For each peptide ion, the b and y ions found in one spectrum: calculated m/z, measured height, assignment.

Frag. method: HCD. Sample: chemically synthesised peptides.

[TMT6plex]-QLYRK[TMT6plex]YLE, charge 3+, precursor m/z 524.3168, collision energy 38
790.477(8.6) = b4
781.466(25.7) = y4
655.903(5.7) = b6^2
634.376(60.0) = b3
607.361(45.7) = y7^2
550.819(14.3) = y6^2
471.313(100.0) = b2
469.287(5.7) = y5^2
395.742(22.9) = b4^2
358.229(77.1) = b1
261.145(25.7) = y2
148.060(34.3) = y1

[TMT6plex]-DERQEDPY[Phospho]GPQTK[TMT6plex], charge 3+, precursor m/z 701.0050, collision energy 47
1099.539(5.0) = y7
1002.469(17.0) = b6
887.442(5.0) = b5
759.456(22.0) = y5
702.435(14.0) = y4
671.779(2.0) = b8^2
630.341(15.0) = b3
605.382(10.0) = y3
550.273(5.0) = y7^2
501.747(100.0) = y6^2
477.323(44.0) = y2
474.240(23.0) = b2
444.225(41.0) = b5^2
379.703(13.0) = b4^2
376.276(41.0) = y1
351.721(2.0) = y4^2
345.197(58.0) = b1
315.674(35.0) = b3^2

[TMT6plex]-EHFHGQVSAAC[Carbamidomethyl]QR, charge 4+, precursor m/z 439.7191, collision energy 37
837.421(9.0) = b5
780.399(11.0) = b4
692.314(17.0) = y6
643.340(56.0) = b3
611.812(5.0) = b9^2
605.282(43.0) = y5
576.293(4.0) = b8^2
534.245(60.0) = y4
532.777(13.0) = b7^2
496.272(44.0) = b2
483.243(100.0) = b6^2
463.208(79.0) = y3
419.214(75.0) = b5^2
390.703(41.0) = b4^2
359.213(17.0) = b1
322.498(15.0) = b6^3
303.178(19.0) = y2
260.805(8.0) = b4^3
248.639(5.0) = b2^2
232.108(7.0) = y3^2
175.119(37.0) = y1

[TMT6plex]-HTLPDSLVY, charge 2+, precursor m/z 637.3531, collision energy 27
1092.625(9.0) = b8
993.557(80.0) = b7
880.473(42.0) = b6
793.441(13.0) = b5
693.345(5.0) = y6
581.361(76.0) = b3
546.816(14.0) = b8^2
497.282(45.0) = b7^2
468.277(6.0) = b2
440.740(100.0) = b6^2
397.224(17.0) = b5^2
367.229(2.0) = b1
281.150(18.0) = y2
182.081(8.0) = y1

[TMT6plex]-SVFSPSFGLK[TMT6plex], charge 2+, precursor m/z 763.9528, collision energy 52
877.534(1.0) = y6
780.482(1.0) = y5
693.450(2.0) = y4
650.371(5.0) = b4
563.339(14.0) = b3
546.381(5.0) = y3
489.360(3.0) = y2
416.271(40.0) = b2
376.276(17.0) = y1
317.202(100.0) = b1

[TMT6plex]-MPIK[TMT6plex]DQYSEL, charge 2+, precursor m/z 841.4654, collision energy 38
1321.720(47.0) = y9
1111.583(10.0) = y7
1043.632(5.0) = b5
775.918(22.0) = b9^2
711.397(22.0) = b8^2
667.881(23.0) = b7^2
661.364(4.0) = y9^2
586.349(30.0) = b6^2
571.348(11.0) = b3
522.320(94.0) = b5^2
458.263(6.0) = b2
361.211(100.0) = b1

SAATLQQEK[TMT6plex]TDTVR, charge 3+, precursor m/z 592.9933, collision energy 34
809.952(63.1) = y12^2
774.433(57.9) = y11^2
723.909(68.4) = y10^2
667.367(97.4) = y9^2
603.338(68.4) = y8^2
593.835(100.0) = b9^2
591.310(10.5) = y5
539.309(31.6) = y7^2
490.262(5.3) = y4
474.787(23.7) = y6^2
444.245(2.6) = b5
375.235(29.0) = y3
331.161(13.2) = b4
230.114(23.7) = b3
175.119(31.6) = y1
159.076(47.4) = b2

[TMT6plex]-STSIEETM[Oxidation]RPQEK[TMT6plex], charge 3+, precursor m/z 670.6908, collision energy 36
1634.789(5.3) = b12
977.499(15.8) = b7
876.451(47.4) = b6
847.435(5.3) = y12^2
817.898(2.6) = b12^2
796.911(2.6) = y11^2
753.395(2.6) = y10^2
747.409(52.6) = b5
730.430(100.0) = y4
640.821(10.5) = b9^2
633.377(7.9) = y3
632.332(10.5) = y8^2
618.366(26.3) = b4
567.811(13.2) = y7^2
443.769(13.2) = y5^2
418.250(10.5) = b2
376.276(26.3) = y1
365.718(29.0) = y4^2
317.202(21.1) = b1

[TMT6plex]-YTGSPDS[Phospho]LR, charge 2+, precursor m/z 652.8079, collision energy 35
850.414(34.0) = b6
638.335(82.0) = b4
551.303(19.0) = b3
494.281(16.0) = b2
393.234(34.0) = b1
288.203(71.0) = y2
175.119(100.0) = y1

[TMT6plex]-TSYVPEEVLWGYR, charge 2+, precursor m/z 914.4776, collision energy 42
1653.836(2.0) = b12
1497.737(10.0) = y12
1410.705(7.0) = y11
1247.672(11.0) = b9
1148.573(46.0) = y9
1134.588(8.0) = b8
1051.521(3.0) = y8
1035.520(25.0) = b7
922.478(17.0) = y7
906.477(13.0) = b6
793.436(27.0) = y6
694.367(11.0) = y5
680.382(89.0) = b4
581.313(100.0) = b3
418.250(74.0) = b2
395.204(17.0) = y3
338.182(7.0) = y2
331.218(36.0) = b1
175.119(45.0) = y1

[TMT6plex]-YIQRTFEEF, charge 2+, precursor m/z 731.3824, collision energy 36
1167.636(10.6) = b7
1069.531(75.3) = y8
956.447(30.6) = y7
828.389(21.2) = y6
648.843(77.6) = b8^2
634.376(62.4) = b3
584.322(100.0) = b7^2
519.800(16.5) = b6^2
506.318(87.1) = b2
446.266(12.9) = b5^2
395.742(37.6) = b4^2
393.234(88.2) = b1
166.086(50.6) = y1

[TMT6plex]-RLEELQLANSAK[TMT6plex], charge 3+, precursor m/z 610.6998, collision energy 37
1182.704(3.0) = b8
1111.667(5.0) = b7
1073.652(1.0) = y8
998.583(24.0) = b6
960.568(2.0) = y7
870.525(11.0) = b5
832.509(12.0) = y6
757.441(9.0) = b4
719.425(35.0) = y5
692.393(4.0) = b10^2
648.877(13.0) = b9^2
648.388(41.0) = y4
628.398(2.0) = b3
591.856(22.0) = b8^2
556.337(35.0) = b7^2
534.345(32.0) = y3
499.795(100.0) = b6^2
447.313(23.0) = y2
435.766(13.0) = b5^2
386.271(2.0) = b1
379.224(20.0) = b4^2
376.276(28.0) = y1
314.703(7.0) = b3^2
193.639(1.0) = b1^2

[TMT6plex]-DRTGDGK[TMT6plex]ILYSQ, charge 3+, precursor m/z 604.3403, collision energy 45
1037.619(5.0) = y7
831.416(8.0) = b6
789.456(1.0) = b10^2
774.394(20.0) = b5
707.925(4.0) = b9^2
659.367(4.0) = b4
651.383(7.0) = b8^2
602.346(2.0) = b3
594.841(12.0) = b7^2
501.298(3.0) = b2
416.212(3.0) = b6^2
397.172(2.0) = y3
387.701(100.0) = b5^2
345.197(17.0) = b1
330.187(7.0) = b4^2
301.677(3.0) = b3^2
251.153(11.0) = b2^2
234.108(15.0) = y2
147.076(17.0) = y1

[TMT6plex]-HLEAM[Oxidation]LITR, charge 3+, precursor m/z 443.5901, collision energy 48
680.393(3.0) = b4
609.356(12.0) = b3
502.335(10.0) = y4
480.313(19.0) = b2
389.251(13.0) = y3
367.229(100.0) = b1
340.700(4.0) = b4^2
305.182(7.0) = b3^2
276.167(14.0) = y2
240.660(3.0) = b2^2
184.118(10.0) = b1^2
175.119(31.0) = y1